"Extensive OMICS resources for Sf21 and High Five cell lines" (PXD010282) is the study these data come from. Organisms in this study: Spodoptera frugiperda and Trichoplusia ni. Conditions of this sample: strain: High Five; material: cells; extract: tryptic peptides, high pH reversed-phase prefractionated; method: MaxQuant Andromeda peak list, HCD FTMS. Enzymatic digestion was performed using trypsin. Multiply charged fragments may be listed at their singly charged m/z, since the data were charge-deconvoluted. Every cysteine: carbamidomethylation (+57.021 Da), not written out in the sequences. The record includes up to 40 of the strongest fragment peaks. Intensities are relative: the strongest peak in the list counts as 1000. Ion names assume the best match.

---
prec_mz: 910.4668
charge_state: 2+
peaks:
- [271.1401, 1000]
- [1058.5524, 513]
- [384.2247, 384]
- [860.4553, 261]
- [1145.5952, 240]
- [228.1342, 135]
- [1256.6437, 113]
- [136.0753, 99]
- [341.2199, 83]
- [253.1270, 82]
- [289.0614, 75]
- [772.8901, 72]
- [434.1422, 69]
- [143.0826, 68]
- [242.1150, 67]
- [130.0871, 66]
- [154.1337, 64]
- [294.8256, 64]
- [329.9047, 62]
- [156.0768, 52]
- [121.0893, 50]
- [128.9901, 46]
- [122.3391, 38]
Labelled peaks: y8 (860.46); y10 (1058.55); y11 (1145.60); b1 (143.08); b2 (271.14); b3 (384.22); y1-NH3 (130.09); b2-H2O (253.13); imm(Y) (136.08)
First choice: [Carbamyl]-VQLYQSPTPELAMATK (40%); other (60%)
Precursor neutral mass: 1818.919 Da